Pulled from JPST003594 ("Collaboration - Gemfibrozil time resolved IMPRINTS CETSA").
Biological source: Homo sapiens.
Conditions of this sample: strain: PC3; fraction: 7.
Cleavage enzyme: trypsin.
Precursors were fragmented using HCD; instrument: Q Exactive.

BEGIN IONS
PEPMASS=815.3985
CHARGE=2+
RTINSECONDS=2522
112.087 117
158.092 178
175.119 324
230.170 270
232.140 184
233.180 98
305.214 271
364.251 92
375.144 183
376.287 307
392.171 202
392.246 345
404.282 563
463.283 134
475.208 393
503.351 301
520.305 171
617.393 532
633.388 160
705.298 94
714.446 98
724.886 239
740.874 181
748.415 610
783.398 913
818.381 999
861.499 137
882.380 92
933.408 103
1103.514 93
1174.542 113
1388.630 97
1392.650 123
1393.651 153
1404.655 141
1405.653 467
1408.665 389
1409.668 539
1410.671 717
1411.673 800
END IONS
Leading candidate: (tmtpro)-SAGLDLTEM(ox)C(cam)GR, probability 99%
Elemental formula: C59[13C]7H113N17[15N]2O24S2; Calculated mass: 1628.7823 Da; Precursor mass error: +0.1 ppm; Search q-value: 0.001; Protein match: Enoyl-CoA delta isomerase 1, mitochondrial (ECI1, P42126); Neutral mass: 1628.782 Da; Residues whose order the peaks leave open: T7-M9
Peaks accounted for:
112.087  Imm-R-NH3
158.092  y1-NH3
175.119  y1
232.140  y2
305.214  tag ion
364.251  a1
375.144  y3-NH3
392.171  y3
392.246  b1
463.283  b2
475.208  y4-CH4SO
520.305  b3
633.388  b4
705.298  y6-CH4SO
748.415  b5
783.398  precursor-CH4SO 2+
818.381  y7-CH4SO
861.499  b6
882.380  y7
933.408  y8-CH4SO
1103.514  y10-CH4SO
1174.542  y11-CH4SO